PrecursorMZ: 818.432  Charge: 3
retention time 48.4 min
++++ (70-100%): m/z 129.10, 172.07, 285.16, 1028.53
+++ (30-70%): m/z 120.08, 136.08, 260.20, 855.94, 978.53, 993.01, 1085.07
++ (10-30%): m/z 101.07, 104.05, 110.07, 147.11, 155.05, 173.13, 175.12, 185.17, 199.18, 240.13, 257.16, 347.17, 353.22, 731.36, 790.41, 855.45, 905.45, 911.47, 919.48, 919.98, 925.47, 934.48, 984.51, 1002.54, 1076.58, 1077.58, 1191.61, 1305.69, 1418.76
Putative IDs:
- GNLIAFQYQLNNVWNRFDLK (prob. 99%)
Elemental formula: C114H169N31O30
Theoretical neutral mass: 2452.2652 Da
Intensity explained: 74%
Bonds covered: 13 of 19
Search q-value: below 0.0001
Fragment matches: 129.10 (y_1-H2O) | 172.07 (b_2) | 1028.53 (y_16++) | 285.16 (b_3) | 120.08 (imm. F) | 136.08 (imm. Y) | 993.01 (y_15++) | 855.94 (y_13++ isotope) | 260.20 (y_2) | 1085.07 (y_17++) | 978.53 (y_7) | 855.45 (y_13++) | 257.16 (a_3) | 101.07 (imm. Q) | 919.48 (y_14++) | 147.11 (y_1) | 1305.69 (y_10) | 984.51 (y_15-NH3++) | 347.17 (internal AFQ) | 1418.76 (y_11) | 1077.58 (y_8) | 155.05 (b_2-NH3) | 1191.61 (y_9)

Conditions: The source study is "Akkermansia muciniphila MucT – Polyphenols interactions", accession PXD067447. Organism(s): Akkermansia muciniphila ATCC BAA-835. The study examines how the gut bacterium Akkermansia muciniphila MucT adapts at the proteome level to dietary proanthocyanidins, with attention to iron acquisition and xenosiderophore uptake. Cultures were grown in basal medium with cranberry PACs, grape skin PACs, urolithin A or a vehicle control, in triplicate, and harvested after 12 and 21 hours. Sample details: strain: MucT (ATCC BAA-835); material: cells; medium: basal medium; treatment: vehicle control; time: 12 h. Protease used: trypsin. MS2 spectra: HCD, acquired on Orbitrap Exploris 480.